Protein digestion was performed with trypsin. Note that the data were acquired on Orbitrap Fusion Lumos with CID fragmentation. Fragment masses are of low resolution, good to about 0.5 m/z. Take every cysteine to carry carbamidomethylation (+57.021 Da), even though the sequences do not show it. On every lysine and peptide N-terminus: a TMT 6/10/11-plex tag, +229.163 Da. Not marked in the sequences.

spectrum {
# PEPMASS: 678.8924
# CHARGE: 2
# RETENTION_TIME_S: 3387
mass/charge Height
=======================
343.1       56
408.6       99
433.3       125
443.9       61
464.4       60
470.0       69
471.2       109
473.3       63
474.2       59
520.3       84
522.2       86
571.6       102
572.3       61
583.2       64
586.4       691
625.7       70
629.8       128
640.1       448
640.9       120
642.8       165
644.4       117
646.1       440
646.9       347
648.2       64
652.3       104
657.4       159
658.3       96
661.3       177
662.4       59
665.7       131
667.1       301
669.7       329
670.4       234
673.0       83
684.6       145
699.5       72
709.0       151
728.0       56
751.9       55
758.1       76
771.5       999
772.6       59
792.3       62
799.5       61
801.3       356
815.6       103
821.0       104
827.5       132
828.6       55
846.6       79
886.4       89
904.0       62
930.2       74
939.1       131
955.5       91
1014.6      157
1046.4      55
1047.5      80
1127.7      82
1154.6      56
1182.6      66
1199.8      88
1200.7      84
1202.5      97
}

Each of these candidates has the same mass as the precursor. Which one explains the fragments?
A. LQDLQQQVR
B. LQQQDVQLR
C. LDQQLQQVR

Answer: A
The number of matched b and y ions is 12 for A, 7 for B and 7 for C.

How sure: 0.99
Peaks accounted for: 443.9 = y7^2+; 471.2 = b2; 586.4 = b3; 658.3 = y5; 669.7 = p-H2O^2+; 699.5 = b4; 771.5 = y6; 772.6 = y6 isotope; 799.5 = a5; 827.5 = b5; 828.6 = b5 isotope; 886.4 = y7; 955.5 = b6; 1014.6 = y8; 1182.6 = b8